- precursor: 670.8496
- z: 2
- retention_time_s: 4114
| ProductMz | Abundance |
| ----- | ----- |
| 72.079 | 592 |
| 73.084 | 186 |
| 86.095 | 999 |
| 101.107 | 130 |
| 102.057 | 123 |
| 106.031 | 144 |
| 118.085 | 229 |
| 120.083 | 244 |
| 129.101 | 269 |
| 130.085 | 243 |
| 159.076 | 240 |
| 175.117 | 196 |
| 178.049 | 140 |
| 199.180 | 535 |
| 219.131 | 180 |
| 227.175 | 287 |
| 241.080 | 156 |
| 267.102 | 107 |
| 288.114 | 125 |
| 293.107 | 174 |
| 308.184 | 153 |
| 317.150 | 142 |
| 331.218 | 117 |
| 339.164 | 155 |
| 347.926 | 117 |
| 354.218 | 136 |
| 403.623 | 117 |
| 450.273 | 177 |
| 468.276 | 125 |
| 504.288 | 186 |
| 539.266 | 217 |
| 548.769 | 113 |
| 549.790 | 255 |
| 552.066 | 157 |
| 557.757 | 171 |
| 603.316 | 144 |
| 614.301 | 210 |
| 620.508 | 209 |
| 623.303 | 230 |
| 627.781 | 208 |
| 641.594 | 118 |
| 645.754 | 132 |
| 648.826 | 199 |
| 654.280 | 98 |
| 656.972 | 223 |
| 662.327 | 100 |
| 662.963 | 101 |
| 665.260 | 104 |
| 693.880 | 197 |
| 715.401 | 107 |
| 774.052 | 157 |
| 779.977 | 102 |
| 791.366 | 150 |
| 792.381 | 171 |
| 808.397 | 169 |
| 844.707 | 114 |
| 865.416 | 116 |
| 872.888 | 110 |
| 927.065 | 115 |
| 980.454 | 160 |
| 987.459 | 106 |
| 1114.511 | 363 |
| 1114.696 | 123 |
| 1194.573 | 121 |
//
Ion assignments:
1114.511 → y10
557.757 → y10^2
614.301 → y11^2 +L
227.175 → b2 +IL
623.303 → b6
865.416 → b8 +LE
980.454 → b9 +D
1194.573 → b11 +LT
129.101 → y1-H2O
130.085 → y1-NH3
468.276 → b5-H2O
199.180 → a2
662.327 → precursor-NH3^2
86.095 → Imm-L/I
101.107 → Imm-K
Top hit: ILGTTDLEDLTK with a sodium ion in place of a proton (+21.982 Da); the site is not settled
Confidence: fairly confident
Protein's organism: Haloferax mediterranei

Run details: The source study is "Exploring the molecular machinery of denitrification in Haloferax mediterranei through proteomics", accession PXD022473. Species of origin: Haloferax mediterranei ATCC 33500. Recorded for this sample: strain: R-4 (ATCC 33500); material: membrane fraction (detergent micelles); genotype: wild type; treatment: anaerobic with 50 mM nitrate (denitrifying); time: 6 days anaerobic incubation; medium: 20% salt water with 0.5% yeast extract; extract: Triton X-100 solubilised membrane proteins; method: reversed-phase peptide LC, positive ESI QTOF, Auto MS/MS. Digested with trypsin. The method of fragmentation was CID.